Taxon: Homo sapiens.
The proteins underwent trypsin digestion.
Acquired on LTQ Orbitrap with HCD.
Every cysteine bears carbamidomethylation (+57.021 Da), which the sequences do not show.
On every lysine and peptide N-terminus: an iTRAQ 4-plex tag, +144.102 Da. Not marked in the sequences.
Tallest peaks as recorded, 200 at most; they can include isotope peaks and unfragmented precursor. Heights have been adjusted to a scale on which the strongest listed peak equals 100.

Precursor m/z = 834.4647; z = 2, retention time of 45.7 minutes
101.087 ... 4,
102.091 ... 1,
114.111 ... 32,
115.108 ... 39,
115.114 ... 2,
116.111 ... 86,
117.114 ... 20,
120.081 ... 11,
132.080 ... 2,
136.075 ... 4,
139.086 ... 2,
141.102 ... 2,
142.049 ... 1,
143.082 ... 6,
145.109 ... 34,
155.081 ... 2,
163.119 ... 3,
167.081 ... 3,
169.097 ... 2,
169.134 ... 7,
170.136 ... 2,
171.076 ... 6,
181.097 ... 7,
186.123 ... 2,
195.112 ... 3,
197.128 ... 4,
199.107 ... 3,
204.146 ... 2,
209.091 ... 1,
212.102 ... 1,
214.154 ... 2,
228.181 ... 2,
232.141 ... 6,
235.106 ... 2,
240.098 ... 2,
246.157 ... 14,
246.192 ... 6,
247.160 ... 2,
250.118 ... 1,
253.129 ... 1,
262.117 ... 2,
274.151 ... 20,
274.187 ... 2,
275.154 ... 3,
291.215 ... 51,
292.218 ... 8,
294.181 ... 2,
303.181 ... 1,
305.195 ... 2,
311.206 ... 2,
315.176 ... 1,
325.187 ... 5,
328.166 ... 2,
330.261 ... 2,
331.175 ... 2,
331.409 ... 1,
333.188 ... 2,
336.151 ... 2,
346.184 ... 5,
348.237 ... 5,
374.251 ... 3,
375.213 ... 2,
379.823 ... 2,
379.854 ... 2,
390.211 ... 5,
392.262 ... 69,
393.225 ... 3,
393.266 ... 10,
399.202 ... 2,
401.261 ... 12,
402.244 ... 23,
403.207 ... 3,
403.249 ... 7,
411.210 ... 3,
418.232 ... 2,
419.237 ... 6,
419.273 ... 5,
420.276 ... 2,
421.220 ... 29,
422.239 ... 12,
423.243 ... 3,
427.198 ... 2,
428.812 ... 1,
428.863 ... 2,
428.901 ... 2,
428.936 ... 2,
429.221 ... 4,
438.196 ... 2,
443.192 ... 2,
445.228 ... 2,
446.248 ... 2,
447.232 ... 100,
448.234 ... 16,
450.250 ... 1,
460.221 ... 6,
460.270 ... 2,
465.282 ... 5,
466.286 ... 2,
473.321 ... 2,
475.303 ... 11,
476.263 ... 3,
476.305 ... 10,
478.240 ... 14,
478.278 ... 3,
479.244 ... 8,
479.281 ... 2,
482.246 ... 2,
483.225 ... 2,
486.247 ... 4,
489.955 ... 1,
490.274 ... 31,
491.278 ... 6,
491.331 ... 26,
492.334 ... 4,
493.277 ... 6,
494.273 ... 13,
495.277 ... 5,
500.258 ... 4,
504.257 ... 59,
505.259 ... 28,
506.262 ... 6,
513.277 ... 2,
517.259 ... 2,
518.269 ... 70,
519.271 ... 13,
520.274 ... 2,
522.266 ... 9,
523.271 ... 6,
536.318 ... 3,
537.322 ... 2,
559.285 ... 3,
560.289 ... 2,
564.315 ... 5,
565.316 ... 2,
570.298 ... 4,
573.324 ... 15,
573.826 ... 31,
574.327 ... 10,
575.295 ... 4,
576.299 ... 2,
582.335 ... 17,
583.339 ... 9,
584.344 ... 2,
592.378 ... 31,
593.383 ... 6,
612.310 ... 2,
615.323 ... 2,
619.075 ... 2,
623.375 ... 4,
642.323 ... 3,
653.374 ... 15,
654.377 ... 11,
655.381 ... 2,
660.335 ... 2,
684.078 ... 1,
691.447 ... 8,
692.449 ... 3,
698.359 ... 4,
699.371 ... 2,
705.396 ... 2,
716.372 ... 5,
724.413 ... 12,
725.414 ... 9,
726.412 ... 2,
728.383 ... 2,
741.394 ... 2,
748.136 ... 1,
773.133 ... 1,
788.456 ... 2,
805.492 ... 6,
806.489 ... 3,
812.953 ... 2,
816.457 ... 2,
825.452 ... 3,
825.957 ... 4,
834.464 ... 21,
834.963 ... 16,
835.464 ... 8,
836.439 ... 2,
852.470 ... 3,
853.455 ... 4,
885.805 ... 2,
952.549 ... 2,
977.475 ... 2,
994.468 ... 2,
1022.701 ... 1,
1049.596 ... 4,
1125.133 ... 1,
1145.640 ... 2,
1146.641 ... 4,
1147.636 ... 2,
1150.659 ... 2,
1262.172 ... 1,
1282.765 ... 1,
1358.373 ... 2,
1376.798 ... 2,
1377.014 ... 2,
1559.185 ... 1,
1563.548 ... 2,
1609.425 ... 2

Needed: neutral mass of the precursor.
In daltons, 1666.915, from (m/z − 1.00728) × 2.

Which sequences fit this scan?
STGGAPTFNVTVTK [confident]

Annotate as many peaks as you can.
reporter = 114.11; reporter = 115.11; reporter = 115.11; reporter = 116.11; reporter = 117.11; imm. F = 120.08; int AP-CO = 141.10; tag ion = 145.11; int AP = 169.10; int PT-H2O = 181.10; int PT = 199.11; a1 = 204.15; b1 = 232.14; int FN = 262.12; y1-NH3 = 274.19; y1 = 291.22; y1 13C = 292.22; a2 = 305.20; b2-H2O = 315.18; b2 = 333.19; y2-H2O = 374.25; b3 = 390.21; y2 = 392.26; y2 13C = 393.27; a4 = 419.24; b4-H2O = 429.22; b4 = 447.23; b4 13C = 448.23; int PTFN = 460.22; y3-H2O = 473.32; a5 = 490.27; a5 13C = 491.28; y3 = 491.33; y3 13C = 492.33; b5-H2O = 500.26; b5 = 518.27; b5 13C = 519.27; b5 13C2 = 520.27; int PTFNV = 559.29; int PTFNV 13C = 560.29; y4 = 592.38; y4 13C = 593.38; b6 = 615.32; int PTFNVT = 660.34; y5 = 691.45; y5 13C = 692.45; b7-H2O = 698.36; b7 = 716.37; y6-NH3 = 788.46; y6 = 805.49; y6 13C = 806.49; precursor-H2O++ = 825.45; precursor-NH3++ = 825.96; precursor++ = 834.46; precursor++ 13C = 834.96; precursor++ 13C2 = 835.46; b9 = 977.48; y9 = 1150.66

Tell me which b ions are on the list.
b1, b2, b3, b4, b5, b6, b7 and b9.

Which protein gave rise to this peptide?
Profilin-1 (PFN1, P07737), residues 92 to 105.